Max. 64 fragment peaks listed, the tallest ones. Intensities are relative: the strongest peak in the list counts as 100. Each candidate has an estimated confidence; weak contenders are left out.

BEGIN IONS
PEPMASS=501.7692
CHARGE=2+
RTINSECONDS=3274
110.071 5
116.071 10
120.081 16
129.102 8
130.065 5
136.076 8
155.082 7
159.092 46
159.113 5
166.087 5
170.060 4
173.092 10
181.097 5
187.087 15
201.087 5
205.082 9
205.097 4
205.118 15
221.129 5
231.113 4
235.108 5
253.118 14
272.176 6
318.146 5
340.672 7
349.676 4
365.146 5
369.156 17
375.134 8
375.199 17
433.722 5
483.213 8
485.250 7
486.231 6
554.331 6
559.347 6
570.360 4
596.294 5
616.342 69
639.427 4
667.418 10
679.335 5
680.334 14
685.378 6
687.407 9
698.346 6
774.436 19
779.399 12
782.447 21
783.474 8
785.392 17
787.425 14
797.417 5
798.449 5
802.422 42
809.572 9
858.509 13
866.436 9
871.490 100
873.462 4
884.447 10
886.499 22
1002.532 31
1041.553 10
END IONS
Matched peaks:
* 205.082 = y2 +DA
* 559.347 = y5 +KLL
* 687.407 = y6 +Q
* 774.436 = y7 +S
* 871.490 = y8 +P
* 685.378 = b6
* 798.449 = b7 +L
* 1002.532 = prec
Match: MPSQKLLDA
Match probability: 99%
Other candidates: none found
Chemical formula: C43H75N11O14S | Theoretical neutral mass: 1001.5216 Da | Error: +2.3 ppm | Matched intensity: 23% | Cleavages seen: 6 of 8 | Taxon: Homo sapiens | Precursor neutral mass: 1001.524 Da | Stretches of unproven order: K5-L6, D8-A9

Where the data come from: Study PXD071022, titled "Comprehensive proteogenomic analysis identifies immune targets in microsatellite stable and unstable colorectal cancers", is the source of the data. Biological source: Homo sapiens. Experimental condition: material: primary tumor tissue (colon); clinical group: colorectal adenocarcinoma; extract: HLA class I peptides (W6/32 immunoprecipitation). Enzyme field: none; sample not digested. Spectra were acquired on Orbitrap Ascend.